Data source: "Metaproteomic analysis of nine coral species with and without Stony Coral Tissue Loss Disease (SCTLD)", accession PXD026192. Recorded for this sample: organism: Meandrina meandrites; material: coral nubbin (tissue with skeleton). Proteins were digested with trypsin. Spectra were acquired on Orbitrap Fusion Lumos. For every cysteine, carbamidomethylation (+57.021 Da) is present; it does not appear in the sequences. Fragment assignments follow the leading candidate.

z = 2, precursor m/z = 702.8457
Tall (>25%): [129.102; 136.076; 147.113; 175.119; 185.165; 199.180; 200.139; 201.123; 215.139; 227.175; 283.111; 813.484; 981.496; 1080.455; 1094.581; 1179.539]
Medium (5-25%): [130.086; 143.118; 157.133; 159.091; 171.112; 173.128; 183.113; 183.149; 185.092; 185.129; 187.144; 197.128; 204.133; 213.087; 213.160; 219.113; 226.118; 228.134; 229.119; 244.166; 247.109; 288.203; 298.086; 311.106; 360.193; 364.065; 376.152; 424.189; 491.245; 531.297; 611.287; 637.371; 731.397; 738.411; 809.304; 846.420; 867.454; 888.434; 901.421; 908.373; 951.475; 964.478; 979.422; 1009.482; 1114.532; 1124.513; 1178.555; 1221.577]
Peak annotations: 175.119 -> y1, 288.203 -> y2, 637.371 -> y5, 738.411 -> y6, 867.454 -> y7, 981.496 -> y8, 1094.581 -> y9, 311.106 -> b2, 424.189 -> b3, 964.478 -> y8-NH3, 247.109 -> b2-CH4SO, 360.193 -> b3-CH4SO, 283.111 -> a2, 136.076 -> imm Y
Possible sequences:
  M(ox)YLNETFTTLR: almost certain
Mods: oxidation on M1
Chemical formula: C62H97N15O20S
Theoretical neutral mass: 1403.6755 Da
Mass error: +1.0 ppm
Matched intensity: 27%
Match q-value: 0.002
Measured neutral mass: 1403.677 Da
Residues whose order the peaks leave open: M1-Y2, F7-T9